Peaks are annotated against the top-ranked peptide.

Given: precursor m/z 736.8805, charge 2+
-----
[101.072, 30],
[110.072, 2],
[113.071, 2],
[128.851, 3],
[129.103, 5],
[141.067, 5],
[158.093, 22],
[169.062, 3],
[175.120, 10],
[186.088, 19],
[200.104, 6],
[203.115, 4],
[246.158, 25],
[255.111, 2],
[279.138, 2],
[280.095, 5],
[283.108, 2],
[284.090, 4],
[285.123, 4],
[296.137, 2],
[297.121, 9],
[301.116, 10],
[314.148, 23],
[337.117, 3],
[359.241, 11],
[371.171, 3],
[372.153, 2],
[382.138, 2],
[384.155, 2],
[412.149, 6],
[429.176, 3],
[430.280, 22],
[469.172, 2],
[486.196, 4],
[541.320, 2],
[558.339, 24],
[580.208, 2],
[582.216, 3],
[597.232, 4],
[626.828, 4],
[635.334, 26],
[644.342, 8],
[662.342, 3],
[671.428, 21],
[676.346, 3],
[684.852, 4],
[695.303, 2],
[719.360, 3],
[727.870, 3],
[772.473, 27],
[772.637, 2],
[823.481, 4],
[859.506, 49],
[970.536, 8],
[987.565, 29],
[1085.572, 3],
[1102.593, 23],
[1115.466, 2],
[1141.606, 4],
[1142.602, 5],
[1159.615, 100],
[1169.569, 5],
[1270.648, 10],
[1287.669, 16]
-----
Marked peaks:
175.12,y1 +R
246.16,y2 +A
359.24,y3 +I
430.28,y4 +A
558.34,y5 +Q
671.43,y6 +L
772.47,y7 +T
859.51,y8 +S
987.57,y9 +Q
1102.59,y10 +D
1159.62,y11 +G
1287.67,y12 +Q
644.34,y12++
186.09,b2 +NA
314.15,b3 +Q
371.17,b4 +G
486.20,b5 +D
970.54,y9-NH3
1085.57,y10-NH3
1141.61,y11-H2O
1270.65,y12-NH3
635.33,y12-H2O++
169.06,b2-NH3
296.14,b3-H2O
297.12,b3-NH3
469.17,b5-NH3
597.23,b6-NH3
158.09,a2
727.87,prec-H2O++
200.10,int(AQ)
301.12,int(QGD)
372.15,int(AQGD)
429.18,int(QGDQ)
101.07,imm Q
1142.60,y11-H2O iso1
Candidate sequences: {"NAQGDQSTLQAIAR": "very high, 99%"}
Modified residues: none
Formula: C59H101N21O23
Intensity explained: 86%
Bonds covered: 12 of 13
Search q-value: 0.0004
Peptide ends: one end was not made by the enzyme

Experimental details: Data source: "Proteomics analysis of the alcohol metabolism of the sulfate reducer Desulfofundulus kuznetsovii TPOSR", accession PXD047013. The sample is from Desulfofundulus sp. TPOSR. Sample conditions: strain: TPOSR (DSM 110707); genome: GCF_011393055.1; material: cells; time: mid-exponential phase. Protein cleavage by trypsin. How were the spectra acquired? On Orbitrap Exploris 480, using HCD.